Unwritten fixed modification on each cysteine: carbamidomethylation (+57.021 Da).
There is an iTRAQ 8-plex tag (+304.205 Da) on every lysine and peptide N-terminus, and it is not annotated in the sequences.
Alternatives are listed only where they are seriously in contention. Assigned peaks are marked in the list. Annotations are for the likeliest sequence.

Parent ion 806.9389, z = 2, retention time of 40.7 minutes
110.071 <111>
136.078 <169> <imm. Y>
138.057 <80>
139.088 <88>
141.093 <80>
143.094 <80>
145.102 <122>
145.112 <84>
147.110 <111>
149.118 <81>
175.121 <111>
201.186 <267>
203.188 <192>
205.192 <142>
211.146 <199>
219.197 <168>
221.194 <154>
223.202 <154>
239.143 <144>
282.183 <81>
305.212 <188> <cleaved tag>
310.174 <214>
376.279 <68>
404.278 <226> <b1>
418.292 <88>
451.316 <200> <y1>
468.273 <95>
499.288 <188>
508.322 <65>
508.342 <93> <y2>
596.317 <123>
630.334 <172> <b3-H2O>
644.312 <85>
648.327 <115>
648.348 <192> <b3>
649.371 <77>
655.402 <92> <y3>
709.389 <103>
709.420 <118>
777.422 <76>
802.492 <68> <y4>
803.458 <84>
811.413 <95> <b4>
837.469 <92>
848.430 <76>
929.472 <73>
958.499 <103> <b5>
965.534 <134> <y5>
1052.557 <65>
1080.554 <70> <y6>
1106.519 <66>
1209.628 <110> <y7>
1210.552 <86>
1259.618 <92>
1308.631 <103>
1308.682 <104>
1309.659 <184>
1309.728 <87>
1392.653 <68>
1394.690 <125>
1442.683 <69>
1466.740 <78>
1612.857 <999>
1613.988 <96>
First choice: VEDYFFGK
Estimated probability: 0.99
Next best: none found
Molecular formula: C63[13C]14H113N15[15N]2O20; Theoretical neutral mass: 1611.8758 Da; Cleavages seen: 7 of 7; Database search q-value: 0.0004; Protein: Aminopeptidase (ERAP1, A0ABI7WVQ6); Position in protein: 432-439; Species: Felis catus; Precursor neutral mass: 1611.863 Da

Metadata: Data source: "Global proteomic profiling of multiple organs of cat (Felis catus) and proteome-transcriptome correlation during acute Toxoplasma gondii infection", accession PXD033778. The sample material stems from Felis catus. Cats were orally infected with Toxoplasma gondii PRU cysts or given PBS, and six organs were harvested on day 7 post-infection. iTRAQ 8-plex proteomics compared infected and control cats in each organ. Recorded for this sample: time: 7 days post-infection. The protease here was trypsin. What were the spectra measured on? TripleTOF 5600.